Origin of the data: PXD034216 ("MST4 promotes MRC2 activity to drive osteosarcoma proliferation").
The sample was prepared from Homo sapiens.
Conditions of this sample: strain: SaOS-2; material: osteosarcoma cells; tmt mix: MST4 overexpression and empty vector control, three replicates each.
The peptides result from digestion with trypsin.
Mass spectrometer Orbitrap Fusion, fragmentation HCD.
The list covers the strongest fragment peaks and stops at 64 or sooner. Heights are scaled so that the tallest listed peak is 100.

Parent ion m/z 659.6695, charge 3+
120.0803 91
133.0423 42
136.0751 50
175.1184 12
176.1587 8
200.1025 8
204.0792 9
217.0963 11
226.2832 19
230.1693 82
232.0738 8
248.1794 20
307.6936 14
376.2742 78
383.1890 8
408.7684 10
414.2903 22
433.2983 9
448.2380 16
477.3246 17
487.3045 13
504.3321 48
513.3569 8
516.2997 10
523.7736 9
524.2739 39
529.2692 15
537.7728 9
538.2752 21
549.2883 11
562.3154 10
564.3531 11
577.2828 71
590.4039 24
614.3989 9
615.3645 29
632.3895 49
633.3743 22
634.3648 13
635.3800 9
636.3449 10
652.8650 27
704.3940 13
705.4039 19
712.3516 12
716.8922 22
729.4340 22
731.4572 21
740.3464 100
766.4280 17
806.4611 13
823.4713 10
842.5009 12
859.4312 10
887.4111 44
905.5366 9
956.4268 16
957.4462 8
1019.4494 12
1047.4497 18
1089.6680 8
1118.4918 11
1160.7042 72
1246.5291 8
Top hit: (tmt)-SMEYFC(cam)AQVQQK(tmt) (99%)
Chemical formula: C81[13C]8H139N19[15N]2O25S2; Calculated mass: 1975.9901 Da; Precursor error: -1.8 ppm; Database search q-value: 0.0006; Protein: Isoform 3 of CLIP-associating protein 2 (CLASP2, O75122-3); Taxon: Homo sapiens; Observed mass: 1975.987 Da; Order not fixed by the main ion series: S1-M2, A7-Q8
Peak annotations: 740.3464 = b4, 120.0803 = imm(F), 230.1693 = tag ion, 376.2742 = y1, 577.2828 = b3, 136.0751 = imm(Y), 632.3895 = y3, 504.3321 = y2, 887.4111 = b5, 133.0423 = imm(C(cam)), 615.3645 = y3-NH3, 731.4572 = y4, 1047.4497 = b6, 448.2380 = b2, 487.3045 = y2-NH3, 712.3516 = a4, 1019.4494 = a6, 549.2883 = a3, 204.0792 = internal C(cam)A-CO, 200.1025 = internal AQ, 1246.5291 = b8, 232.0738 = internal C(cam)A